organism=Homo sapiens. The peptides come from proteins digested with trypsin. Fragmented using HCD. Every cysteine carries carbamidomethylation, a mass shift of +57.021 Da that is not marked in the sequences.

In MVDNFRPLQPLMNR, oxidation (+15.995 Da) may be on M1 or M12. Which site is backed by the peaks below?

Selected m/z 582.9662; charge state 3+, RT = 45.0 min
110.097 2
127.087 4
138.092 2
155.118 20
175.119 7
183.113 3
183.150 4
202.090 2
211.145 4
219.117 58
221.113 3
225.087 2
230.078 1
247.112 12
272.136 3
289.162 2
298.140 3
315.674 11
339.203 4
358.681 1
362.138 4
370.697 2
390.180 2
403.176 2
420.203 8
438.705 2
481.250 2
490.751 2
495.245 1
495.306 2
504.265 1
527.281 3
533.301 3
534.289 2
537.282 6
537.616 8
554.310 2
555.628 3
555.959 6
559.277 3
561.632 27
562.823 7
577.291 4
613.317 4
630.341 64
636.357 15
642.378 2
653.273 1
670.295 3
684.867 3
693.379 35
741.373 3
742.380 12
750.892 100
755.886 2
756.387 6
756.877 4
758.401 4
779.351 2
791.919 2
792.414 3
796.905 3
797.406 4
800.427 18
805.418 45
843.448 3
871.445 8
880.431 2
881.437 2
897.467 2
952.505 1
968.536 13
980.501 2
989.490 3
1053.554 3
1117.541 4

For y5 at 630.341, y11++ at 693.379 and y12++ at 750.892, M1 gives a match and placement on M12 gives none. The modification is placed on M1, which gives M[Oxidation]VDNFRPLQPLMNR.

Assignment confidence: 0.99
Fragment matches: 175.119 [y1], 289.162 [y2], 420.203 [y3], 630.341 [y5], 315.674 [y5++], 758.401 [y6], 968.536 [y8], 562.823 [y9++], 636.357 [y10++], 693.379 [y11++], 750.892 [y12++], 800.427 [y13++], 247.112 [b2], 362.138 [b3], 779.351 [b6], 390.180 [b6++], 438.705 [b7++], 989.490 [b8], 495.245 [b8++], 1117.541 [b9], 559.277 [b9++], 272.136 [y2-NH3], 403.176 [y3-NH3], 202.090 [y3-NH3++], 613.317 [y5-NH3], 741.373 [y6-NH3], 554.310 [y9-NH3++], 684.867 [y11-NH3++], 742.380 [y12-NH3++], 791.919 [y13-NH3++], 183.113 [b2-CH4SO], 298.140 [b3-CH4SO], 1053.554 [b9-CH4SO], 219.117 [a2], 561.632 [precursor-CH4SO+++], 577.291 [precursor-NH3+++], 183.150 [PL-CO internal], 211.145 [PL internal], 230.078 [DN internal], 339.203 [PLQ internal], 495.306 [RPLQ internal], 792.414 [y13-NH3++ iso1]